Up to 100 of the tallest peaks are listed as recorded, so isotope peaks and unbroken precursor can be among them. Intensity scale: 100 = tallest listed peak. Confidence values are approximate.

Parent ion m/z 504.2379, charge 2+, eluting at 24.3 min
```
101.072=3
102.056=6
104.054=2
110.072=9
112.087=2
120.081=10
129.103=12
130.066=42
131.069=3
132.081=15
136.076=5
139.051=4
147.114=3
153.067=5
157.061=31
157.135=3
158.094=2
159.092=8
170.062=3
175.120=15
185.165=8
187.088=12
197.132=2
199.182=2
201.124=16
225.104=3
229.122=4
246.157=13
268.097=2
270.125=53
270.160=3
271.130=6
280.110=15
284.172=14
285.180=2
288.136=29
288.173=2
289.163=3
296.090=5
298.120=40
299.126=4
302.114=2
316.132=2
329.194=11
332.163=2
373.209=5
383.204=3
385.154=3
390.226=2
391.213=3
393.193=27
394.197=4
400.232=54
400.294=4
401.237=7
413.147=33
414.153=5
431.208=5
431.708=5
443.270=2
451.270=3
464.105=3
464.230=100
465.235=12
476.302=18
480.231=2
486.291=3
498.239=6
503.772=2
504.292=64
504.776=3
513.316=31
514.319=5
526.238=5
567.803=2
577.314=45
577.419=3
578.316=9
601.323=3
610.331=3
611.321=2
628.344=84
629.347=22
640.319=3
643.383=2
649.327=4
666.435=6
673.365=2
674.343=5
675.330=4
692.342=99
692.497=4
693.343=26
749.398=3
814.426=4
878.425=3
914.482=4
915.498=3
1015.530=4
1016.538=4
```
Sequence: EWDLAM(+15.99)AR, near certain
PTMs: oxidation on M6
Formula: C43H66N12O14S
Calculated mass: 1006.4542 Da
Bond coverage: 7 of 7
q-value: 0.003
Source protein: Phosphomethylpyrimidine synthase (thiC, A0A1M6JLY2)
Marked peaks:
464.23 → y4
692.34 → y6
628.34 → y6-64
400.23 → y4-64
577.31 → y5
298.12 → b2-18
413.15 → b3-18
513.32 → y5-64
288.14 → a2
393.19 → y3
693.34 → y6 13C
629.35 → y6-64 13C
175.12 → y1
246.16 → y2
465.24 → y4 13C
329.19 → y3-64
578.32 → y5 13C
159.09 → immonium W
401.24 → y4-64 13C
102.06 → a1
514.32 → y5-64 13C
414.15 → b3-18 13C
814.43 → y7-64
299.13 → b2-18 13C
394.20 → y3 13C
289.16 → y5(2+)
878.43 → y7
112.09 → immonium R-17
316.13 → b2
332.16 → internal LAM(+15.99)
158.09 → y1-17
302.11 → internal WD
104.05 → immonium M

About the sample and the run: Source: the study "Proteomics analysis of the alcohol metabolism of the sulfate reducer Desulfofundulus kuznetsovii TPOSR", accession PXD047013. The sample under study is from Desulfofundulus sp. TPOSR. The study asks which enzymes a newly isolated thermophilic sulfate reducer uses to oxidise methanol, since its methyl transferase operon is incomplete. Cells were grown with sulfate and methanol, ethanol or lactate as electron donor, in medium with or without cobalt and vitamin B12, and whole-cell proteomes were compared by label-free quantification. The proteins underwent trypsin digestion. Instrument: Orbitrap Exploris 480, HCD.